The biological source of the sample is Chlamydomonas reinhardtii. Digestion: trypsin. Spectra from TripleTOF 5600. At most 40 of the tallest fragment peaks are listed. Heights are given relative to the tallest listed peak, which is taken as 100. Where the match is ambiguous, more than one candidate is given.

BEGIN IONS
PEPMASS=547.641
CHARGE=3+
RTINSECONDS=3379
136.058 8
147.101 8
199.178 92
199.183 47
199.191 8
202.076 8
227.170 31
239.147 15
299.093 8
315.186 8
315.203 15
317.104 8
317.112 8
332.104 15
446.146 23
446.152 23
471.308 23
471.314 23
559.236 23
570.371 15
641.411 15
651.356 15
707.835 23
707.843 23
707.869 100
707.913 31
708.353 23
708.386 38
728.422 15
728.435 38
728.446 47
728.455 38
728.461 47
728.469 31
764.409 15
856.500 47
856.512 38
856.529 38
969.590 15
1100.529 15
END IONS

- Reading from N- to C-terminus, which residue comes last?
  K, lysine.

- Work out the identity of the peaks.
  - 199.183: a2+
- 315.203: y3+
- 317.112: internal-NSD
- 446.152: internal-NSDE
- 471.308: y4+
- 570.371: y5+
- 641.411: y6+
- 707.869: y13++
- 728.446: y7+
- 764.409: y14++
- 856.500: y8+
- 969.590: y9+

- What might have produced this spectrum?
  LINSDEIQSAVRPAK
Assignment confidence: very strong, 99%
Close rivals: none close

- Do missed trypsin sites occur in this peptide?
  Zero missed sites.

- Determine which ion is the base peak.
  m/z 707.869 is identified as y13++, representing the last 13 residues (NSDEIQSAVRPAK), charge 2+.

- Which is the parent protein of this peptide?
  Large ribosomal subunit protein uL4 C-terminal domain-containing protein (CHLRE_09g397697v5, A8J0I0), residues 292 to 306.

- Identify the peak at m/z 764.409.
  You are looking at y14++ at m/z 764.409, which corresponds to the last 14 residues (INSDEIQSAVRPAK), charge 2+.